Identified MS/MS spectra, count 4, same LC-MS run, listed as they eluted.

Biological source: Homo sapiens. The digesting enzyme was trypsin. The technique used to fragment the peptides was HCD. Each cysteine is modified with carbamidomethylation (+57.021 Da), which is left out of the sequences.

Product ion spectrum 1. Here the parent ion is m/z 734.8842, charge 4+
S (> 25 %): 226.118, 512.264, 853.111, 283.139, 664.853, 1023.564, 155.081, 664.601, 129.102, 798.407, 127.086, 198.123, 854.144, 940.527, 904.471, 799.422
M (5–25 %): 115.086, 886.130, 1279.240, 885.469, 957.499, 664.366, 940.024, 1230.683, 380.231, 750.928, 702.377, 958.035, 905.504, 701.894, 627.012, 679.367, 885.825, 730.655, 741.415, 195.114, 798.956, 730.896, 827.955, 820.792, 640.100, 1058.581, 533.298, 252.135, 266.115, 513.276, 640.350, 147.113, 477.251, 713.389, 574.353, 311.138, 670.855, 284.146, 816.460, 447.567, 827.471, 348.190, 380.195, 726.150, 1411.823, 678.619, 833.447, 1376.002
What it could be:
  PQGPPPQGGNKPQGPPPPGKPQGPPAQGGSK | high
PTMs: none; Calculated monoisotopic mass: 2935.5053 Da; From protein: Basic salivary proline-rich protein 1 (PRB1, P04280)
Interpreted peaks: 129.10 y1-H2O, 147.11 y1, 198.12 a2, 226.12 b2, 252.14 internal-GPP, 266.12 b3-NH3, 283.14 b3, 348.19 y4, 380.20 b4, 380.23 internal-PPGK, 477.25 b5, 512.26 y11^2+, 798.41 y9, 853.11 y27^3+, 885.47 y28^3+, 904.47 y29^3+, 957.50 b20^2+

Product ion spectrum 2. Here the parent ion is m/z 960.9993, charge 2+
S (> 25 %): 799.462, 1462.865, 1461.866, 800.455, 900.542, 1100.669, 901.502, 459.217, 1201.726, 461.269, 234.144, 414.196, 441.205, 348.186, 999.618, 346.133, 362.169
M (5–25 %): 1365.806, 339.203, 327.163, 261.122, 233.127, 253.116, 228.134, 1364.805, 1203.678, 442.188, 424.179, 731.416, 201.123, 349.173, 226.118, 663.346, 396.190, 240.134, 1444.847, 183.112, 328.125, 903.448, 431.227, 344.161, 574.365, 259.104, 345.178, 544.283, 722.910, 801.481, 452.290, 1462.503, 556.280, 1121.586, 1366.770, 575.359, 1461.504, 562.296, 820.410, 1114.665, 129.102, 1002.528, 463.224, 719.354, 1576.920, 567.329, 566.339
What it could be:
  LSGSNPYTTVTPQ(deam)IINSK | very high
PTMs: deamidation on Q13; Calculated monoisotopic mass: 1919.9840 Da; From protein: Alpha-actinin-4 (ACTN4, O43707)
Interpreted peaks: 129.10 y1-H2O, 183.11 b2-H2O, 201.12 b2, 234.14 y2, 240.13 b3-H2O, 259.10 internal-GSN, 327.16 b4-H2O, 344.16 internal-PYT-H2O, 345.18 b4, 348.19 y3, 362.17 internal-PYT, 431.23 a5, 441.21 b5-H2O, 442.19 b5-NH3, 459.22 b5, 461.27 y4, 556.28 b6, 574.37 y5, 800.46 y7, 901.50 y8

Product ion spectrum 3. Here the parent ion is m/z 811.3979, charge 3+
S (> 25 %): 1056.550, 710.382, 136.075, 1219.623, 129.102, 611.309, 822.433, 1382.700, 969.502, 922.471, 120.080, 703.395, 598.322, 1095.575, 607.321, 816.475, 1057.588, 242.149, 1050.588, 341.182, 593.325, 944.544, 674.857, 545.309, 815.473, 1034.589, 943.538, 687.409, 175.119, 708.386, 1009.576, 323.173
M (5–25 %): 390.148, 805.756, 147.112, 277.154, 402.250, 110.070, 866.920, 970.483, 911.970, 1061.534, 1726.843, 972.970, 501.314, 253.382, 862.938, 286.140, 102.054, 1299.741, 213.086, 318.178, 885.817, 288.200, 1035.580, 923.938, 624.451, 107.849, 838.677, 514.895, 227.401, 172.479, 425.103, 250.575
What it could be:
  (ac)-LRPSDVPDKYYSFNYEGIAR | high
PTMs: acetylation on the N-terminus; Calculated monoisotopic mass: 2431.1808 Da; From protein: Ectonucleotide pyrophosphatase/phosphodiesterase family member 1 (ENPP1, P22413)
Interpreted peaks: 102.05 imm E, 120.08 imm F, 136.08 imm Y, 175.12 y1, 242.15 internal-GIA, 341.18 internal-PDK, 545.31 y5, 598.32 b10-H2O^2+, 607.32 b10^2+, 611.31 b5, 710.38 b6, 862.94 b14^2+, 922.47 b8, 969.50 y8

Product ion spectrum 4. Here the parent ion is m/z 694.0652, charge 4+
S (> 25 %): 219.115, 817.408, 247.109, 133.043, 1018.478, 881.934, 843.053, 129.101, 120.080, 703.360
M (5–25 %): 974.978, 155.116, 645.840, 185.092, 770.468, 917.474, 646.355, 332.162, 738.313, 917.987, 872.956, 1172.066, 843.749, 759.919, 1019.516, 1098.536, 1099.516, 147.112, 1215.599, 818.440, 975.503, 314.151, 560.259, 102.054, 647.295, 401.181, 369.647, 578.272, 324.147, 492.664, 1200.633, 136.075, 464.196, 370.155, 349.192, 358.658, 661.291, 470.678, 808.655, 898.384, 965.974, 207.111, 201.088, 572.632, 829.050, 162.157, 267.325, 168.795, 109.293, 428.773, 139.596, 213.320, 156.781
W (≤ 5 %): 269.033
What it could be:
  M(ox)VPSFCSDAEDIDCRLEENLTKK | high
PTMs: oxidation on M1; Calculated monoisotopic mass: 2772.2405 Da; From protein: Sushi, von Willebrand factor type A, EGF and pentraxin domain-containing protein 1 (SVEP1, Q4LDE5)
Interpreted peaks: 102.05 imm E, 120.08 imm F, 129.10 y1-H2O, 133.04 imm C(cam), 147.11 y1, 185.09 internal-PS, 201.09 internal-AE, 219.12 a2, 247.11 b2, 314.15 internal-PSF-H2O, 332.16 internal-PSF, 560.26 b5-H2O, 578.27 b5, 645.84 y10^2+, 703.36 y11^2+, 817.41 y13^2+, 843.05 y21^3+, 881.93 y14^2+, 965.97 y16-H2O^2+, 974.98 y16^2+, 1018.48 y17^2+